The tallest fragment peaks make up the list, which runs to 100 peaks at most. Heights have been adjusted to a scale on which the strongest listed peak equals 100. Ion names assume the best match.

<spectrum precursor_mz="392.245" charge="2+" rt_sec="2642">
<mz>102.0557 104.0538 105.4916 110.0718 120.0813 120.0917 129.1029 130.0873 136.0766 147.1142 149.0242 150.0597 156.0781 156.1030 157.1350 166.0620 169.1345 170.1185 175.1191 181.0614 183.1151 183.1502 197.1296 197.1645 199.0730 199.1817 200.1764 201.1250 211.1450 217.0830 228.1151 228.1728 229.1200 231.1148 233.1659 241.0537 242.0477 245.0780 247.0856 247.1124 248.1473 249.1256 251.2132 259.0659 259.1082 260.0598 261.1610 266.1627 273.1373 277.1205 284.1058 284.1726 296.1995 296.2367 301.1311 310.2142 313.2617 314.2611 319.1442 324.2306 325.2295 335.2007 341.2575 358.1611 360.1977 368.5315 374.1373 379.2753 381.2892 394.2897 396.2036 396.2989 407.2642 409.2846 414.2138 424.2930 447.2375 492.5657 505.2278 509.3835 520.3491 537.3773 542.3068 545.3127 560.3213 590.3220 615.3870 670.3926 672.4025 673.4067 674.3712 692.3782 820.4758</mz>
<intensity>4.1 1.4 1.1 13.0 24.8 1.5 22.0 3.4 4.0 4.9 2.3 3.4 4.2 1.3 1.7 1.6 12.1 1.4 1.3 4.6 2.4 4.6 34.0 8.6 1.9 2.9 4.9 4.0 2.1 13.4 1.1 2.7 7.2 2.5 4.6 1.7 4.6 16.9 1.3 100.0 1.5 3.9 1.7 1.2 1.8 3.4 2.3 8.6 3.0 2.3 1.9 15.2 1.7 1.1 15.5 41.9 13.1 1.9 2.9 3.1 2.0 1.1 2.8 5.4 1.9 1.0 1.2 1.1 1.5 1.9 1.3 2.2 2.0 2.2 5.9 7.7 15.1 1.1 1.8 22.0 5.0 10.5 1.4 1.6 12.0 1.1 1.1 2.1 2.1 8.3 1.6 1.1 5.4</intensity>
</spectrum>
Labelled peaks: y2+ (247.1124); internal-PVL (310.2142); a5+ (509.3835); b5+ (537.3773); b4+ (424.2930); b5-NH3+ (520.3491); a2+ (200.1764); y1+ (150.0597); b2+ (228.1728); internal-VPVL (409.2846); a4+ (396.2989); b2-NH3+ (211.1450); b3+ (325.2295); b4-NH3+ (407.2642); y3+ (360.1977); internal-VPV (296.1995); M immonium (104.0538)
Sequence: KVPVLPM
Chance of being right: 0.90
Other possibilities: -
PTMs: none | Elemental formula: C37H66N8O8S | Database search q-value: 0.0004 | Source protein: Acetolactate synthase catalytic subunit, mitochondrial (ILV2, P07342) | Residues: 648-654 | Specificity: one end was not made by the enzyme

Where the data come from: Source organism: Saccharomyces cerevisiae. Sample details: material: mitochondria; genotype: wild type; method: Orbitrap Exploris 480, DDA positive mode. Cleavage enzyme: trypsin. Fragmentation | HCD.